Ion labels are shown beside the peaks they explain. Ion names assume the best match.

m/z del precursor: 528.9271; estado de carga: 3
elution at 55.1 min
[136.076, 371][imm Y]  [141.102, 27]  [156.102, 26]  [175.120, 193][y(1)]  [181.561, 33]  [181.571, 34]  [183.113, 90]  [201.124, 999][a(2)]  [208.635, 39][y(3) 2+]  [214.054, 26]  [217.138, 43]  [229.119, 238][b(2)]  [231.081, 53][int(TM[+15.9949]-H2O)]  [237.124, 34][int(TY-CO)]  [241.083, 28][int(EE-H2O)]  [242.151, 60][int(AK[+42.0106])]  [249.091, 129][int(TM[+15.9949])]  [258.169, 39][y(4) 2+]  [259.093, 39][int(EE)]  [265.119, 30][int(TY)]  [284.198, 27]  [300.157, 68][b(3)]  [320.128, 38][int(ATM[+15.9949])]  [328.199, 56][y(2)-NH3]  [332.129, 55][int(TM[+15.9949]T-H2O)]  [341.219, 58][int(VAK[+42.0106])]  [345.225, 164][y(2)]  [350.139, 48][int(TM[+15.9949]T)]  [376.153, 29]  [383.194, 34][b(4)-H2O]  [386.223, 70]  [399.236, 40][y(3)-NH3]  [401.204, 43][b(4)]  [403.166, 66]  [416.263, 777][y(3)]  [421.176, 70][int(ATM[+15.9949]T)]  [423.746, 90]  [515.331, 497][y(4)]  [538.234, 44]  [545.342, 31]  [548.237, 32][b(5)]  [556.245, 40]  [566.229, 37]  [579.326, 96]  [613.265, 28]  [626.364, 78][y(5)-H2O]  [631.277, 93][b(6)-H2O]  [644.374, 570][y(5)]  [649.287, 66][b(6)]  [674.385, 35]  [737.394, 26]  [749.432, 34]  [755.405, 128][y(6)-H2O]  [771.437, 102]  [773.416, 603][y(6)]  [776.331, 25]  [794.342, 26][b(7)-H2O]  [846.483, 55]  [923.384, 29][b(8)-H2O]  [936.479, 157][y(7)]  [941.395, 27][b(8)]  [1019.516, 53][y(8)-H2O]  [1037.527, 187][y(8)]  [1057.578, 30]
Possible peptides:
- DLATM[+15.9949]TYEEVAK[+42.0106]R: high, 99%
PTMs: oxidation on M5 and acetylation on K12; Theoretical neutral mass: 1583.7501 Da; Error: +5.9 ppm; Share of listed intensity explained: 85%; Backbone bonds with an ion: 11 of 12; Neutral mass: 1583.759 Da; Order taken from the database: D1-L2

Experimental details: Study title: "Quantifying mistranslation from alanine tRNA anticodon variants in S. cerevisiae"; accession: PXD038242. Sample source (organism): Saccharomyces cerevisiae. Experimental condition: material: cells; medium: medium lacking leucine and uracil. Protease for the digest: trypsin. The mass spectrometer used was Orbitrap Eclipse, with HCD as the fragmentation method.